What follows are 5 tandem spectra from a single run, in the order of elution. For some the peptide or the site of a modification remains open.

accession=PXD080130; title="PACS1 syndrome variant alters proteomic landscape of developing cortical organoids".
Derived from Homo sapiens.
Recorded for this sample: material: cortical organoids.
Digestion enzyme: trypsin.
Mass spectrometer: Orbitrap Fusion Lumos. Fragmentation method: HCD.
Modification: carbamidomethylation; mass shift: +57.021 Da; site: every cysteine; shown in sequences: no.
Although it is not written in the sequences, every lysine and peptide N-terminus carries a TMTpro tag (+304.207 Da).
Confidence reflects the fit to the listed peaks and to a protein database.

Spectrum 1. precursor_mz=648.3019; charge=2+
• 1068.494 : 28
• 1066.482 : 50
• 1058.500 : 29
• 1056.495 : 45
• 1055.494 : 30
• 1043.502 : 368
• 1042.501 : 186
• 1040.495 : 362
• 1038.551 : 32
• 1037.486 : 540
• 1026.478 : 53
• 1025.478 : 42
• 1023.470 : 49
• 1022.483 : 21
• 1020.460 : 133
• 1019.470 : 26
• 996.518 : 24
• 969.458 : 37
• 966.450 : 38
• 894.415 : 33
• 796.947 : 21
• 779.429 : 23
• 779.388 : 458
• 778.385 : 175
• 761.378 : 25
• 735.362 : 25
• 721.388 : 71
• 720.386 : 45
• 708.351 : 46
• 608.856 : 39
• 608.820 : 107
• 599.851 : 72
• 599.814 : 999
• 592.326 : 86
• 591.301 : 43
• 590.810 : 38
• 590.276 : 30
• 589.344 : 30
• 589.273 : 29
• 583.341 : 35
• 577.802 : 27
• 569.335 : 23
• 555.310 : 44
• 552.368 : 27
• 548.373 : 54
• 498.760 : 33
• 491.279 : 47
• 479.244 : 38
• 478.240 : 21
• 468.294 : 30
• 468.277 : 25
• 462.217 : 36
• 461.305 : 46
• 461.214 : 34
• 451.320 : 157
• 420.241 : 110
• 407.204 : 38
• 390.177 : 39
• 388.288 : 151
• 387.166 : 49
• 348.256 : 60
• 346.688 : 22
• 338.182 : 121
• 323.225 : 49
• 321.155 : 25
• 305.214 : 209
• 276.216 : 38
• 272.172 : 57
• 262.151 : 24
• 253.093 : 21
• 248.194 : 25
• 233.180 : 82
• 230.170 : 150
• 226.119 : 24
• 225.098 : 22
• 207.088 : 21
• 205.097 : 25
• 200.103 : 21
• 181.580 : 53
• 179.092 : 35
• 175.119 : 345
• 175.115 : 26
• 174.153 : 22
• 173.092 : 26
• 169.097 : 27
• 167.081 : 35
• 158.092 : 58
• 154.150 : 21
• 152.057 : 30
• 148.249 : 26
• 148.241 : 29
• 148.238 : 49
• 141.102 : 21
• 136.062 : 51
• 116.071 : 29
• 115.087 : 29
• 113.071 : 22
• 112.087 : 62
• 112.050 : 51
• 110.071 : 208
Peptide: DATQAS(+79.97)YR
Match probability: 0.90
Alternatives: none close
Assignments: y1+ = 175.119, y2+ = 338.182, b1+ = 420.241, b2+ = 491.279, b3+ = 592.326, b4+ = 720.386, y1-NH3+ = 158.092, y2-NH3+ = 321.155, y3-H3PO4+ = 407.204, y4-H3PO4+ = 478.240, y7-H3PO4+ = 778.385, R-NH3 immonium = 112.087, whole tag = 305.214

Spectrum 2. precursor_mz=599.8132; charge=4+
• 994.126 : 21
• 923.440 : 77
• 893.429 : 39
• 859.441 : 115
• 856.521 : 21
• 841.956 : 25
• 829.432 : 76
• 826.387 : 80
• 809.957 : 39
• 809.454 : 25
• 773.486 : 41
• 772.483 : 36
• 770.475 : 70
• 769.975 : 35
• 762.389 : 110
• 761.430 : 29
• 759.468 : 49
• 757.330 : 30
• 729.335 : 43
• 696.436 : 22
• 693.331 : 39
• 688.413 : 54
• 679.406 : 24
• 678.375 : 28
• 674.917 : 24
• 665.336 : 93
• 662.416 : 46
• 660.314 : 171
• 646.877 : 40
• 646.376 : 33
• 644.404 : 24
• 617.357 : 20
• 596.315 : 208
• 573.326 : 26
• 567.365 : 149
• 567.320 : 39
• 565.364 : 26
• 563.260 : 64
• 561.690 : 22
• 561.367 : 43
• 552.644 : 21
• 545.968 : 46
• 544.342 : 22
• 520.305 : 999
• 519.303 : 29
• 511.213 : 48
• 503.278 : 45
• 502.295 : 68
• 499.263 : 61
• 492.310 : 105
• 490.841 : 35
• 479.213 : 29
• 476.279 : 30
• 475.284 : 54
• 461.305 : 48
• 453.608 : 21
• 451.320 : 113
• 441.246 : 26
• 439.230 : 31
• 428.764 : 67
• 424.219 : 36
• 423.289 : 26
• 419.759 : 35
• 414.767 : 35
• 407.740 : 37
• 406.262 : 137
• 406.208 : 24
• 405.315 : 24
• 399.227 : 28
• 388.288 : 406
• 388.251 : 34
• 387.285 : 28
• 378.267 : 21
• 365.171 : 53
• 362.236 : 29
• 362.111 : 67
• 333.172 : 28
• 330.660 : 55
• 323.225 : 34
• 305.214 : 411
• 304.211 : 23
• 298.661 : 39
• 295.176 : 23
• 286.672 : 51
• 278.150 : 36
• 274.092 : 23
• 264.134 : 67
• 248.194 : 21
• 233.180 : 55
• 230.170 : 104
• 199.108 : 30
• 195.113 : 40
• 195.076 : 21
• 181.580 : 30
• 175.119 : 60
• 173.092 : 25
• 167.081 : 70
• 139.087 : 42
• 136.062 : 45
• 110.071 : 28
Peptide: TNPPTQKPPS(+79.97)PPM(+15.99)SGR
Match probability: 0.99
Alternatives: none close
Assignments: y1+ = 175.119, y5+ = 563.260, y6+ = 660.314, y6++ = 330.660, y9++ = 511.213, b1+ = 406.262, b2+ = 520.305, b3+ = 617.357, b7++ = 688.413, y5-CH4SO+ = 499.263, y6-CH4SO+ = 596.315, y6-CH4SO++ = 298.661, y7-H3PO4+ = 729.335, y7-H3PO4++ = 365.171, y8-H3PO4+ = 826.387, y9-H3PO4+ = 923.440, y9-CH4SO++ = 479.213, y10-H3PO4++ = 678.375, b2-H2O+ = 502.295, b2-NH3+ = 503.278, b7-H2O++ = 679.406, a1+ = 378.267, a2+ = 492.310, int(PPS(+79.97)) = 362.111, int(PPTQ) = 424.219, int(TQK-H2O) = 644.404, int(TQK) = 662.416, int(PTQK) = 759.468, int(PPTQK) = 856.521, whole tag = 305.214

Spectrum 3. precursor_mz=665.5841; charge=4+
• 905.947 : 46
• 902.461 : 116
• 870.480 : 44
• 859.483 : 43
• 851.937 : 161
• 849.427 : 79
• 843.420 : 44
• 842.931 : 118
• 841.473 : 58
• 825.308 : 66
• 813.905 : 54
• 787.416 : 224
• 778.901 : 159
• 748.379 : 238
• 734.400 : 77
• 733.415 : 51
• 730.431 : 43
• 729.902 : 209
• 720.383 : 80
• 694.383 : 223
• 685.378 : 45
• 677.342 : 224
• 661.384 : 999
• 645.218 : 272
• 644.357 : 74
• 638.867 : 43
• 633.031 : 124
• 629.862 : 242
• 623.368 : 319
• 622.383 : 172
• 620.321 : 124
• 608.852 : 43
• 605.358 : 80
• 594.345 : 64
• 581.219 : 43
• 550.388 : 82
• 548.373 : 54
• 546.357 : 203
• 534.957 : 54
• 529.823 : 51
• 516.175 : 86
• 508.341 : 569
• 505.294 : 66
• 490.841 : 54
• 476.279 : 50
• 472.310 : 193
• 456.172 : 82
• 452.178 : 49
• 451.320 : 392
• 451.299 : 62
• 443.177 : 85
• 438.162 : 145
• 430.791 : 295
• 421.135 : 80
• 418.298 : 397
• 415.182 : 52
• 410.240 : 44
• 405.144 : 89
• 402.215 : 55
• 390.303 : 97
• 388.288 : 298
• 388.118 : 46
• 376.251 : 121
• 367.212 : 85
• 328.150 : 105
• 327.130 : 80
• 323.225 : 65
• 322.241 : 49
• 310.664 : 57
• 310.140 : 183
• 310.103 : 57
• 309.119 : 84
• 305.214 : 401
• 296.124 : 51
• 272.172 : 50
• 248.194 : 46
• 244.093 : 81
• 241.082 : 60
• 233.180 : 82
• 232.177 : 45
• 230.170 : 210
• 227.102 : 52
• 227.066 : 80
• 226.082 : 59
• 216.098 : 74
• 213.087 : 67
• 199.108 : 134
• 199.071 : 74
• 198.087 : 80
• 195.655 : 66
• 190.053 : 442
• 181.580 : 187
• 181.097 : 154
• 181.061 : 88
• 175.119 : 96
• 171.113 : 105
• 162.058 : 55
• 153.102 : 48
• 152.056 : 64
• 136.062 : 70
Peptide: IQDPTEDAEAEDT(+79.97)PRKR
Match probability: 0.99
Alternatives: none close
Assignments: y1+ = 175.119, y4++ = 430.791, b1+ = 418.298, b2+ = 546.357, b3+ = 661.384, b5+ = 859.483, y5-H3PO4++ = 472.310, y6-H3PO4++ = 529.823, y7-H3PO4++ = 594.345, y8-H3PO4++ = 629.862, y9-H3PO4++ = 694.383, y10-H3PO4++ = 729.902, y11-H3PO4++ = 787.416, y12-H3PO4++ = 851.937, y13-H3PO4++ = 902.461, b3-NH3+ = 644.357, b5-H2O+ = 841.473, a1+ = 390.303, int(PTE-H2O) = 310.140, int(PTE) = 328.150, int(DPTE) = 443.177, whole tag = 305.214

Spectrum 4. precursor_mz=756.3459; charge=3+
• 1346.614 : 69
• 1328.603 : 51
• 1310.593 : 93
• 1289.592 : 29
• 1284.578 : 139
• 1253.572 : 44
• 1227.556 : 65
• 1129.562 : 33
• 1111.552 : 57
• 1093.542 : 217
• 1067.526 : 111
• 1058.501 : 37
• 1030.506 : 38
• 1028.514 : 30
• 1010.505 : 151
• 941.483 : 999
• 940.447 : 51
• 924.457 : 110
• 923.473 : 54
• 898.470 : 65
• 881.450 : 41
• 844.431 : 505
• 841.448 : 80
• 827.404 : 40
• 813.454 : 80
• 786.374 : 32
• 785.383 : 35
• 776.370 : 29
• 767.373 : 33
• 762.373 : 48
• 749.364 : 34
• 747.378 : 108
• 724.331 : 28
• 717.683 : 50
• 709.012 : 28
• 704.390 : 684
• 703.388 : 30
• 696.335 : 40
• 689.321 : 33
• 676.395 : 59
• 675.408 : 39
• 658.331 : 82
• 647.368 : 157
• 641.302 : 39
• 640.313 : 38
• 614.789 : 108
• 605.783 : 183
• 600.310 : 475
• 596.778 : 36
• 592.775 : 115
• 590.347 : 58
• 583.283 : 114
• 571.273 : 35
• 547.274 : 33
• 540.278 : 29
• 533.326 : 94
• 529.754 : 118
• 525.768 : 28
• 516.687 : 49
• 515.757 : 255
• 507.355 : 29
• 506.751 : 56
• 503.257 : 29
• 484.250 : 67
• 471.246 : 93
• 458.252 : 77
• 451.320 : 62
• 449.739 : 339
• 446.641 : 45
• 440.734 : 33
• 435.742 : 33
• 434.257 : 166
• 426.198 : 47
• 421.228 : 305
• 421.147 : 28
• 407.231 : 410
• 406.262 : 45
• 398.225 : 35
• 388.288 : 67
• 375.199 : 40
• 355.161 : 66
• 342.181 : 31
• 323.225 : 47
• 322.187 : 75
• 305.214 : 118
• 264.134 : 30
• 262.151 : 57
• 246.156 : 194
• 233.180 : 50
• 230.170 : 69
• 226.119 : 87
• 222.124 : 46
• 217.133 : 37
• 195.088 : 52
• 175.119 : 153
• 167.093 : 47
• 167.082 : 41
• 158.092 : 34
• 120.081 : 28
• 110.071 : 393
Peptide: EVGGGHGCT(+79.97)SPPFPQEAR
Match probability: 0.50
Alternatives: EVGGGHGCTS(+79.97)PPFPQEAR [0.50]
Too few site-determining ions to place the modification firmly.
Assignments, taking the likeliest candidate: y1+ = 175.119, y2+ = 246.156, y3+ = 375.199, y4+ = 503.257, y5+ = 600.310, y6+ = 747.378, y7+ = 844.431, y8+ = 941.483, y8++ = 471.246, y9+ = 1028.514, b1+ = 434.257, b2+ = 533.326, b3+ = 590.347, b4+ = 647.368, b5+ = 704.390, b6+ = 841.448, b6++ = 421.228, b7+ = 898.470, b7++ = 449.739, b8+ = 1058.501, b8++ = 529.754, y1-NH3+ = 158.092, y5-NH3+ = 583.283, y7-NH3+ = 827.404, y8-H2O+ = 923.473, y8-NH3+ = 924.457, y9-H2O+ = 1010.505, y10-H3PO4+ = 1111.552, y12-H3PO4+ = 1328.603, b7-H2O++ = 440.734, b9-H3PO4++ = 571.273, b10-H3PO4++ = 614.789, b13-H3PO4++ = 785.383, a1+ = 406.262, a5+ = 676.395, a6+ = 813.454, a8+ = 1030.506, int(GH-CO) = 167.093, int(GH) = 195.088, int(PQ) = 226.119, int(PPF) = 342.181, int(PQE) = 355.161, int(PQEA) = 426.198, int(PPFPQE) = 696.335, H immonium = 110.071, F immonium = 120.081, whole tag = 305.214

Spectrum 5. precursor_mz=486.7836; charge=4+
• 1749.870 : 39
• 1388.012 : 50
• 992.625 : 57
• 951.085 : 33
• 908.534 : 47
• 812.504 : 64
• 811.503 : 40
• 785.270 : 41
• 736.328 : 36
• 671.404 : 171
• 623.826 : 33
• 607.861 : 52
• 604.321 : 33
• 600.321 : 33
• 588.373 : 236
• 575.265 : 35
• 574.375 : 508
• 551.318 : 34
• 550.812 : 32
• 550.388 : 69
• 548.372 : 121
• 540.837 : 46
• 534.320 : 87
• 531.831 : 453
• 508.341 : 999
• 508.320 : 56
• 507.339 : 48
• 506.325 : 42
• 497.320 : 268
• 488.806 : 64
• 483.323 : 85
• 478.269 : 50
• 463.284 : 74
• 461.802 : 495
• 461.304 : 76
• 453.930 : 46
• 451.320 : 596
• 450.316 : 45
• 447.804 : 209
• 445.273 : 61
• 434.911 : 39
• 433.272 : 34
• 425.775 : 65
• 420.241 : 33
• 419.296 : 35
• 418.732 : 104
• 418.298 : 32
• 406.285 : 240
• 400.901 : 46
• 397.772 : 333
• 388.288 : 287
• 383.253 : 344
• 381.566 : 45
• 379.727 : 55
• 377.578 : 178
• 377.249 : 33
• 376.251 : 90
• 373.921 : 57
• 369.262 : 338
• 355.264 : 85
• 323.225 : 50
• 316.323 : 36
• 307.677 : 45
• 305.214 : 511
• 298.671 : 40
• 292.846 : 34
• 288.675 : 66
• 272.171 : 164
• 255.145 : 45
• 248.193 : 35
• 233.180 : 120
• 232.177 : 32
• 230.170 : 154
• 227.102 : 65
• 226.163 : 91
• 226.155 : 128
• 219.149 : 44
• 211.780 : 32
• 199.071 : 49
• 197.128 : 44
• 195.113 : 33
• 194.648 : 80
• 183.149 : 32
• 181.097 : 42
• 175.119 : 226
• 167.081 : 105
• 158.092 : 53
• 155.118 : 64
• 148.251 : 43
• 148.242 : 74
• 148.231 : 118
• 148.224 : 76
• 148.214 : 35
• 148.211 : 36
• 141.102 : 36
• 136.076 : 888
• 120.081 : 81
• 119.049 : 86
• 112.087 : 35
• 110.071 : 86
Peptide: KGQAS(+79.97)LYGK
Match probability: 0.99
Alternatives: none close
Assignments: y1+ = 451.320, y1++ = 226.163, y2+ = 508.341, y3+ = 671.404, b1++ = 369.262, b2++ = 397.772, b3++ = 461.802, b4++ = 497.320, b4-NH3++ = 488.806, b5-H3PO4++ = 531.831, b6-H3PO4++ = 588.373, Y immonium = 136.076, whole tag = 305.214